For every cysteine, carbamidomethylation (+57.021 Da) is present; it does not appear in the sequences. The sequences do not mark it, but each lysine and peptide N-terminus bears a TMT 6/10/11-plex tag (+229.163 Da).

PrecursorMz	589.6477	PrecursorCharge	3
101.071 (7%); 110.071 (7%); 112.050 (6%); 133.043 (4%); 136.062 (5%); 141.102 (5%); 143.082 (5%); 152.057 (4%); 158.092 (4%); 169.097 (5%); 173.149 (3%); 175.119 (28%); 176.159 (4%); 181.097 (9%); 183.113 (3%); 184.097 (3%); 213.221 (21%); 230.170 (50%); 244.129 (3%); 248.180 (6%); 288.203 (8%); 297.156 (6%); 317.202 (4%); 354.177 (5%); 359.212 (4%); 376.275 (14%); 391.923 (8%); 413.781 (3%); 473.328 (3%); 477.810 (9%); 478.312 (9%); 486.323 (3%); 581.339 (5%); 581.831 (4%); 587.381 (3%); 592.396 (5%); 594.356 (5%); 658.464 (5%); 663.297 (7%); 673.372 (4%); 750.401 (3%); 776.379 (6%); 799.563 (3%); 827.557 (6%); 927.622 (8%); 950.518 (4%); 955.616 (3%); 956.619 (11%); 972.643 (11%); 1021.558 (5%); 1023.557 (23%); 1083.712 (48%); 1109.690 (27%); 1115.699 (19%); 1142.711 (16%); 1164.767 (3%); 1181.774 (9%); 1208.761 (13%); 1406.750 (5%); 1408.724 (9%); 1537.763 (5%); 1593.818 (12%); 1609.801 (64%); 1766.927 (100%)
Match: ESCGLCLKADR
Confidence: 90%
Modifications: only the fixed ones | Chemical formula: C67[13C]8H129N19[15N]2O23S2 | Precursor error: -0.5 ppm | Share of listed intensity explained: 32% | Cleavages seen: 6 of 10 | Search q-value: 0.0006 | Protein match: Plexin-A2 (PLXNA2, O75051) | Residues: 809-819 | Observed mass: 1765.921 Da | Stretches of unproven order: S2-C3, C6-K8, A9-D10
Matched peaks: y1 (175.119); y3(2+) (181.097); y8(2+) (581.339); y10 (1408.724); b1 (359.212); b4 (663.297); b5 (776.379); b8 (1406.750); y1-NH3 (158.092); precursor (1766.927); imm. C(cam) (133.043); intact tag (230.170)

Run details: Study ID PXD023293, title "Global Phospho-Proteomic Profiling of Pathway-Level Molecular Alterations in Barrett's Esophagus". The sample material stems from Homo sapiens. Recorded for this sample: material: esophageal biopsy; multiplexed: Barrett's esophagus, paired adjacent normal and non-Barrett's control biopsies. Protein digestion was performed with trypsin. The measurements were made on Q Exactive HF-X. Charge deconvolution was applied to those fragments whose charge was readable.